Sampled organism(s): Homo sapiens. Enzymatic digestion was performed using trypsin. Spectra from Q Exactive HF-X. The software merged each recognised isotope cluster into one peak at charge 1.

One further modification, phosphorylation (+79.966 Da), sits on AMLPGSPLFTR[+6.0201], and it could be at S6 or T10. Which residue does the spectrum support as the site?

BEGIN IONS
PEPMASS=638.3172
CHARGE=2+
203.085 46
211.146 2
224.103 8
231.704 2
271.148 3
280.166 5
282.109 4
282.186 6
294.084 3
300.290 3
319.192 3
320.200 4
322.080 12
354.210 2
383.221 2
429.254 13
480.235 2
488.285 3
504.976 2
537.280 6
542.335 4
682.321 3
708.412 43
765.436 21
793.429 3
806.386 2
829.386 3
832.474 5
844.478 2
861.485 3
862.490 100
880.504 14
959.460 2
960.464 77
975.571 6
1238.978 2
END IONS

The observation of y2 at 282.186, y5 2+ at 320.200 and y3 at 429.254 is consistent with S6 and inconsistent with T10. The position is S6, as in AMLPGS[+79.9663]PLFTR[+6.0201].

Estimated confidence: very strong
Identified fragments: {"282.186": "y2", "429.254": "y3", "542.335": "y4", "320.200": "y5 2+", "806.386": "y6", "960.464": "y8", "537.280": "y9 2+", "203.085": "b2", "708.412": "y6-H3PO4", "765.436": "y7-H3PO4", "383.221": "y7-H3PO4 2+", "862.490": "y8-H3PO4", "975.571": "y9-H3PO4", "488.285": "y9-H3PO4 2+", "211.146": "internal LP", "322.080": "internal PGS[+79.9663]"}